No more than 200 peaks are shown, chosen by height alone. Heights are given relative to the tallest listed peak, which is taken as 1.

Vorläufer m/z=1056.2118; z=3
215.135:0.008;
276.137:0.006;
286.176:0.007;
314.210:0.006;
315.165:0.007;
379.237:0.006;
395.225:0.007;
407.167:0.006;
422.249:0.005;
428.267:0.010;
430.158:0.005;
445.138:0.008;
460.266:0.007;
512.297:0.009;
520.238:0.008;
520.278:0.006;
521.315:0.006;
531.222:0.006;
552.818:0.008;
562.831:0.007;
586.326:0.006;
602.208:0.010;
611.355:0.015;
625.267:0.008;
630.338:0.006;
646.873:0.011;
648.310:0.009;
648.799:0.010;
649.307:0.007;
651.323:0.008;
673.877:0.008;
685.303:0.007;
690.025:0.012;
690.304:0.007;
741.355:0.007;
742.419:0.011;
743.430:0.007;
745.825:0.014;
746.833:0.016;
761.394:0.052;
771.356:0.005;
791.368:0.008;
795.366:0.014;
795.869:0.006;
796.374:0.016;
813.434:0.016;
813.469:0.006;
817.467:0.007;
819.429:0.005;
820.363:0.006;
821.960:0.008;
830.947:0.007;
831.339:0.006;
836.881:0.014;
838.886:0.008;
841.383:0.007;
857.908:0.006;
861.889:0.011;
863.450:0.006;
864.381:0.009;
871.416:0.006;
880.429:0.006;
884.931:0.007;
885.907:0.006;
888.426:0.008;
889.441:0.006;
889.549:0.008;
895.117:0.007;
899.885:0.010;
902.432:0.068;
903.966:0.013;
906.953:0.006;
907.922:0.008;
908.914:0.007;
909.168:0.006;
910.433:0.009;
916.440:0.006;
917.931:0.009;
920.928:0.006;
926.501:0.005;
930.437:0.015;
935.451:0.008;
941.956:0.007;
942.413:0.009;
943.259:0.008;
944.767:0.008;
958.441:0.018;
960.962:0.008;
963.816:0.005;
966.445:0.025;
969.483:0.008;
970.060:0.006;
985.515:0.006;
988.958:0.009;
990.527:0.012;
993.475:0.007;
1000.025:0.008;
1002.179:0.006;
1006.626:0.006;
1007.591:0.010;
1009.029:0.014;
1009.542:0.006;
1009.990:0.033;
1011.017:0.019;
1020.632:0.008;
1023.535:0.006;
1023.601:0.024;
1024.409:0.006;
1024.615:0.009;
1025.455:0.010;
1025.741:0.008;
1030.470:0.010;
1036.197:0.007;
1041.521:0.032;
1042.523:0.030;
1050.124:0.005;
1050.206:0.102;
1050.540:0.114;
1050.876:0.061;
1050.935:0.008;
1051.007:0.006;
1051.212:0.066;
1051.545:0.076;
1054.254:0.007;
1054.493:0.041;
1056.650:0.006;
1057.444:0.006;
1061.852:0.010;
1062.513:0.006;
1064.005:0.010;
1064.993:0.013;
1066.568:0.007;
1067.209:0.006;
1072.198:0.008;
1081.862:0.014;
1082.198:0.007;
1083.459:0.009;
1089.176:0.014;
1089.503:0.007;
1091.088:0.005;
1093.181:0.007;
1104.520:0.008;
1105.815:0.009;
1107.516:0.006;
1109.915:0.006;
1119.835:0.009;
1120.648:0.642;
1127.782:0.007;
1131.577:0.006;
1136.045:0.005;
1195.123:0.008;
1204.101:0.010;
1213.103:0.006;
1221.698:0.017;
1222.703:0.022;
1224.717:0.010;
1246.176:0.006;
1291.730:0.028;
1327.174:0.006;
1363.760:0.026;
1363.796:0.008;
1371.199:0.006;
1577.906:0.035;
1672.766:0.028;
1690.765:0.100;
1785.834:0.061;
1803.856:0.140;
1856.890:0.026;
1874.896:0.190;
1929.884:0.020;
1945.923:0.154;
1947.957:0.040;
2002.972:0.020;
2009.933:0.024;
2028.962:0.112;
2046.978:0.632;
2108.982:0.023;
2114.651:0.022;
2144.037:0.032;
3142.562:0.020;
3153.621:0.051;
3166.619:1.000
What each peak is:
y4 428.267
y7 +LNS 742.419
y8 +A 813.469
y10 +PL 1023.601
y10^2 512.297
y11 +P 1120.648
y12 +T 1221.698
y12^2 611.355
y13^2 +A 646.873
y14 +A 1363.760
y16 +TI 1577.906
b4 407.167
b6 +IQ 648.310
b7 +I 761.394
b15^2 745.825
b16^2 +V 795.366
b17 +T 1690.765
b18 +I 1803.856
b18^2 902.432
b19 +A 1874.896
b20 +A 1945.923
b21 +T 2046.978
b22 +P 2144.037
b25^2 +PLA 1213.103
y14-17^2 673.877
y25-17^2 1195.123
b17-18 1672.766
b17-18^2 836.881
b18-18 1785.834
b19-18 1856.890
b21-18 2028.962
b22-17^2 1064.005
b25-18^2 1204.101
prec-18^3 1050.206
prec 3166.619
int TIA 286.176
int VTI 314.210
int LNS 315.165
int PPLA 379.237
int GEDQ 430.158
b16^2 M+1 795.869
prec-18^3 M+1 1050.540
prec-18^3 M+2 1050.876
prec-18^3 M+3 1051.212
y12 M+1 1222.703
Proposed sequence: GPHDIQIGGEGGEDQVTIAATPPLALNSGPVR
P(correct): 90%
Molecular formula: C136H220N40O47; Backbone bonds with an ion: 14 of 31; Species: Caulobacter vibrioides

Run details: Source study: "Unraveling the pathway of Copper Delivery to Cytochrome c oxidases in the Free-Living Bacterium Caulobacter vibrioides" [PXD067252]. Derived from Caulobacter vibrioides NA1000. Sample conditions: strain: NA1000; material: whole cells. Digestion enzyme: trypsin. The instrument was timsTOF Pro.